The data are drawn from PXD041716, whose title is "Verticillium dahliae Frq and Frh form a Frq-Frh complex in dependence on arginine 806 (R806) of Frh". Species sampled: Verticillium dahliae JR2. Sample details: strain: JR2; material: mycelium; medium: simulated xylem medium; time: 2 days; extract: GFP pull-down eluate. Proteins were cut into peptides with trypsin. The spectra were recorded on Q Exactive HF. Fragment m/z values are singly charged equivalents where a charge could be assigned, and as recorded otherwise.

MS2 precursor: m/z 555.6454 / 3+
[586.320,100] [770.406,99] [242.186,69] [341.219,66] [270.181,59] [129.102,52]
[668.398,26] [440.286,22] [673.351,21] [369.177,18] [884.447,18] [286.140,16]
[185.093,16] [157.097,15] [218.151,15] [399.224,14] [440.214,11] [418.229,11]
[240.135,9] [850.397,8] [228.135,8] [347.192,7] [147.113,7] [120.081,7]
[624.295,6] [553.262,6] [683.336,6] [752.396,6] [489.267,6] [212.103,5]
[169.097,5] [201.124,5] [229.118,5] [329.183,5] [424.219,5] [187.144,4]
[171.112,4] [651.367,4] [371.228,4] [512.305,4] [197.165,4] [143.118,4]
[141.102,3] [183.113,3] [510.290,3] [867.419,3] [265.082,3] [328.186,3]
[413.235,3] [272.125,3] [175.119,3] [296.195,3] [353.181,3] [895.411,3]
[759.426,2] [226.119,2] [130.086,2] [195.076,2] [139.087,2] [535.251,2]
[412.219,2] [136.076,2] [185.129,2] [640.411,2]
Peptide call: [Carbamidomethyl]-VLAVDLLNPSPAAEAK (fairly confident, 90%)
Modified residues: carbamidomethylation on the N-terminus | Chemical formula: C74H125N19O24 | Error: -0.1 ppm | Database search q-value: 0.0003 | Protein match: 40S ribosomal protein S27 (BJF96_g3731, A0A2J8CTE9) | Observed mass: 1663.914 Da
Matched peaks: {"129.10": "a1", "130.09": "y1-NH3", "141.10": "int PA-CO", "143.12": "int AV-CO", "147.11": "y1", "157.10": "b1", "169.10": "int PA", "171.11": "int AV", "185.09": "int PS", "185.13": "int LA", "201.12": "y2-NH3", "212.10": "int NP", "218.15": "y2", "228.14": "int LN", "229.12": "int DL", "240.14": "int PAA", "242.19": "a2", "270.18": "b2", "272.13": "int AAE", "286.14": "int AVD", "328.19": "int VDL", "329.18": "y3-H2O", "341.22": "b3", "347.19": "y3", "353.18": "int PSPA", "369.18": "int PAAE", "399.22": "int LAVD", "412.22": "int LNPS", "418.23": "y4", "424.22": "int PSPAA", "440.21": "int PAAEA", "440.29": "b4", "489.27": "y5", "553.26": "int PSPAAE", "586.32": "y6", "668.40": "b6", "673.35": "y7", "752.40": "y8-H2O", "770.41": "y8", "867.42": "y9-NH3", "884.45": "y9"}